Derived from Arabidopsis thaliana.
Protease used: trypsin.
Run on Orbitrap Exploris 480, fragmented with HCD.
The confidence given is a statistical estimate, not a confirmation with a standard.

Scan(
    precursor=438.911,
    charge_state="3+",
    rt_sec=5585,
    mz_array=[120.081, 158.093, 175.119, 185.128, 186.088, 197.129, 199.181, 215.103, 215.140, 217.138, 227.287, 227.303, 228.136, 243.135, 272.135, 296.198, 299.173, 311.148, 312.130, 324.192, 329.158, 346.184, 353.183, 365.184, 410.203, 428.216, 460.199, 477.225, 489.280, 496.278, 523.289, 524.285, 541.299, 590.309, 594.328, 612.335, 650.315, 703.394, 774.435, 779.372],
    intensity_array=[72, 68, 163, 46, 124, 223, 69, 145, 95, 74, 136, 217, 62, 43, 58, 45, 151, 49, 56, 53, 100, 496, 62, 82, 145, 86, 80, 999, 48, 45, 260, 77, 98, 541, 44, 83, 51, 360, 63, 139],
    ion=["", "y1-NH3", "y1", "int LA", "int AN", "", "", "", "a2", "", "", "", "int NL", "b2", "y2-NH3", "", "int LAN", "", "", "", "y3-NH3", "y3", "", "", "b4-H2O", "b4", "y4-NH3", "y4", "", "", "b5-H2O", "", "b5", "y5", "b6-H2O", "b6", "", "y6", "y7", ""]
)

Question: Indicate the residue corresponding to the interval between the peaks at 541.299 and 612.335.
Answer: The separation is 71.036, consistent with alanine (A) at residue mass 71.037.

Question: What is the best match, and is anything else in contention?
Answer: ELANLALIMGNR
Estimated confidence: very strong

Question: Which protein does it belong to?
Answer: Sucrose-phosphate synthase 1 (SPS1, Q94BT0), residues 506 to 517.

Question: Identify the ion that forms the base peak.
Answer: That peak, m/z 477.225, is y4: the last 4 residues (MGNR), charge 1+.

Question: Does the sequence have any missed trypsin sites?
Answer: None were missed.

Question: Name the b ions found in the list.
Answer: b2, b4, b5 and b6.